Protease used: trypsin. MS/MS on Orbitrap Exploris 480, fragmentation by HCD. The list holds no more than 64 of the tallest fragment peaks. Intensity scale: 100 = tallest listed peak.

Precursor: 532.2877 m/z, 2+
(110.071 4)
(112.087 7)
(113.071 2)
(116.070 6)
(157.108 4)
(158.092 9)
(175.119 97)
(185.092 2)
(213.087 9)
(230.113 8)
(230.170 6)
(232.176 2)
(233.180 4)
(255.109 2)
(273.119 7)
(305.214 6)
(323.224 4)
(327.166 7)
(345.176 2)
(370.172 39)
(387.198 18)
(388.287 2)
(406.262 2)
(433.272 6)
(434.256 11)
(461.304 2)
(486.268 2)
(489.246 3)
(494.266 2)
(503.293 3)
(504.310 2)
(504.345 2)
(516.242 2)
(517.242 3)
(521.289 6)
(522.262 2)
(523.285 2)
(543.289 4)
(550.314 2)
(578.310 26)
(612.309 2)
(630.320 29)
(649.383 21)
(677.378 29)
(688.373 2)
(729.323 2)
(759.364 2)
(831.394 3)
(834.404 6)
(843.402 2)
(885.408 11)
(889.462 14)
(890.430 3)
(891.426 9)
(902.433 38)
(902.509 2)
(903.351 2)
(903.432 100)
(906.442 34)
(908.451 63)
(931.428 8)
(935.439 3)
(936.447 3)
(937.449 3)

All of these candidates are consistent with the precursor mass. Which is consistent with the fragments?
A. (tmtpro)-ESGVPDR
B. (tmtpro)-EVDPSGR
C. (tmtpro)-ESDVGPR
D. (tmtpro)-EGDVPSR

Choice A, (tmtpro)-ESGVPDR.

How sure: confident
Peak annotations: {"imm R-NH3": 112.087, "y1-H2O": 157.108, "y1-NH3": 158.092, "y1": 175.119, "internal-PD-CO": 185.092, "internal-PD": 213.087, "y2-NH3": 273.119, "tag ion": 305.214, "y3-NH3": 370.172, "y3": 387.198, "a1": 406.262, "b1": 434.256, "y4": 486.268, "b2": 521.289, "precursor-H2O^2": 523.285, "y5": 543.289, "a3": 550.314, "b3": 578.310, "y6-H2O": 612.309, "y6": 630.320, "a4": 649.383, "b4": 677.378, "b6": 889.462}